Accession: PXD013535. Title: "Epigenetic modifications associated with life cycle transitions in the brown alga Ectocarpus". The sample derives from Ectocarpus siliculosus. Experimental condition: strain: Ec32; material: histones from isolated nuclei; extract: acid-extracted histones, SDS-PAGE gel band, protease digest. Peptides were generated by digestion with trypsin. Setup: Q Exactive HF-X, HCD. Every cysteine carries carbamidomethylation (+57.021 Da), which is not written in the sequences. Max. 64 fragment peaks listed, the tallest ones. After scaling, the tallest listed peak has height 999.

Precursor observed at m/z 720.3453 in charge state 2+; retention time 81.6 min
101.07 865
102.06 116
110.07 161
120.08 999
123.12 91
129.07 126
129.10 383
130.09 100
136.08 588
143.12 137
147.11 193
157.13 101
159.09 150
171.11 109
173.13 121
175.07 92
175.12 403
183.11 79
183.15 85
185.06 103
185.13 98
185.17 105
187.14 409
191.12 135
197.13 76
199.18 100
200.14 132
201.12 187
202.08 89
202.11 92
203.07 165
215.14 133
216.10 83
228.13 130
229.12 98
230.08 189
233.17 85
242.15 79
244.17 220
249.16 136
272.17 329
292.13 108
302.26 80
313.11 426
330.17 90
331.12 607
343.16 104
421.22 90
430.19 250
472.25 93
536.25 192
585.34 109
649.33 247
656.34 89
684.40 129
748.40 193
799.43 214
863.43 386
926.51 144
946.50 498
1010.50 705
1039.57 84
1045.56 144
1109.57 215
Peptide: DSQVFDVLDM[Oxidation]VR, high
Modified residues: oxidation on M10
Error: -0.1 ppm
Explained intensity: 53%
Bonds covered: 9 of 11
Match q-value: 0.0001
Source protein: protein xylosyltransferase (Esi_0041_0152, D8LMY0)
Residues: 442-453
Protein's organism: Ectocarpus siliculosus
Residues whose order the peaks leave open: D1-S2, M10-V11
Fragment annotation:
101.07 → Imm-Q
120.08 → Imm-F
175.07 → a2
175.12 → y1
185.06 → b2-H2O
203.07 → b2
313.11 → b3-H2O
331.12 → b3
421.22 → y3
430.19 → b4
472.25 → y4-CH4SO
536.25 → y4
585.34 → y5-CH4SO
649.33 → y5
748.40 → y6
799.43 → y7-CH4SO
863.43 → y7
946.50 → y8-CH4SO
1010.50 → y8
1045.56 → y9-CH4SO
1109.57 → y9